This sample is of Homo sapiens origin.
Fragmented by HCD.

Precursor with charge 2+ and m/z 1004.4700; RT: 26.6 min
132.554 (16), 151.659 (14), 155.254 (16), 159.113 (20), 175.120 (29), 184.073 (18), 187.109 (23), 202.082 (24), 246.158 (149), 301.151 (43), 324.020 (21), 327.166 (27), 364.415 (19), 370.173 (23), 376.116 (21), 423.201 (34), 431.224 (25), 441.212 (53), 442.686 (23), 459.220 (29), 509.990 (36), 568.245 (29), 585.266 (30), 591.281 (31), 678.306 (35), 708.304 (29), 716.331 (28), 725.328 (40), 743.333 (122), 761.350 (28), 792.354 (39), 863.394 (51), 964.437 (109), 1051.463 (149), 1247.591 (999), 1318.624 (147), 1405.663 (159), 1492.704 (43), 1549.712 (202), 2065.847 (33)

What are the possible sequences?
SVNSAGSSAPVSTANSTEDAR 99%

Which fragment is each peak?
1247.591 y12, 1549.712 y16, 1405.663 y14, 1051.463 y10, 246.158 y2, 1318.624 y13, 743.333 b9-H2O, 964.437 y9, 441.212 b5-H2O, 863.394 y8, 301.151 b3, 1492.704 y15, 792.354 y7, 678.306 y6, 591.281 y5, 585.266 b7-H2O, 459.220 b5, 175.120 y1, 761.350 b9, 431.224 a5, 202.082 int NS, 370.173 b4-H2O, 187.109 b2, 159.113 a2, 184.073 int NS-H2O

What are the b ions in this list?
b2, b3, b5 and b9.

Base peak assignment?
m/z 1247.591 = y12; the last 12 residues (PVSTANSTEDAR), charge 1+.